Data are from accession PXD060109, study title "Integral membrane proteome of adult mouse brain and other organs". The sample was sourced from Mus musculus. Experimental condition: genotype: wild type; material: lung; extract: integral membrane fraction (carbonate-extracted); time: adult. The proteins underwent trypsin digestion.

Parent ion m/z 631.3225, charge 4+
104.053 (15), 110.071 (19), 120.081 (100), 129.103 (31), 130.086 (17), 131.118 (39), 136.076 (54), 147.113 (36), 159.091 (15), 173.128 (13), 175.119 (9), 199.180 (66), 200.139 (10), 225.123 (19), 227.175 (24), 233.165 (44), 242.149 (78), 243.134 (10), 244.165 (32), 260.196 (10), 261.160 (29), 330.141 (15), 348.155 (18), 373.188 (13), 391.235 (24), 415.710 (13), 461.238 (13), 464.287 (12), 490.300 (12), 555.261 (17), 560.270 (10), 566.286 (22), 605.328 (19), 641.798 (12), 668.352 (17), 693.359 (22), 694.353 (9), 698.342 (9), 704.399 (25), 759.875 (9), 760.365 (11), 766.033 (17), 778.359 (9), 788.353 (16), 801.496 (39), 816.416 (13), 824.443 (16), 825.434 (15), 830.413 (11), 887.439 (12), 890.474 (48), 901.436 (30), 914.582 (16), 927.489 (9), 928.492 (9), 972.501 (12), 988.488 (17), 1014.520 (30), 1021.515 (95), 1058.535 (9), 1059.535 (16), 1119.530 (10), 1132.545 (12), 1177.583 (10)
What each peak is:
- 104.05: M immonium
- 110.07: H immonium
- 120.08: F immonium
- 129.10: y1-H2O
- 130.09: y1-NH3
- 136.08: Y immonium
- 147.11: y1
- 199.18: a2
- 227.18: b2
- 260.20: y2
- 415.71: y8^2
- 464.29: y4
- 560.27: y11^2
- 641.80: y12^2
- 693.36: y7
- 698.34: y13^2
- 766.03: y21^3
- 830.41: y8
- 887.44: y9
- 901.44: b8
- 972.50: b18^2
- 988.49: y10
- 1014.52: b9
- 1119.53: y11
First choice: LLSDDRSNILIYMTGHGGN(+0.98)GFLK
Confidence: 0.95
Modifications: deamidation on N19
Molecular formula: C111H176N30O35S
Precursor mass error: -1.0 ppm
Matched intensity: 41%
Source protein: GPI-anchor transamidase (Pigk, Q9CXY9)
Position in protein: 149-171
Order not shown by the fragments: S3-N8, G20-F21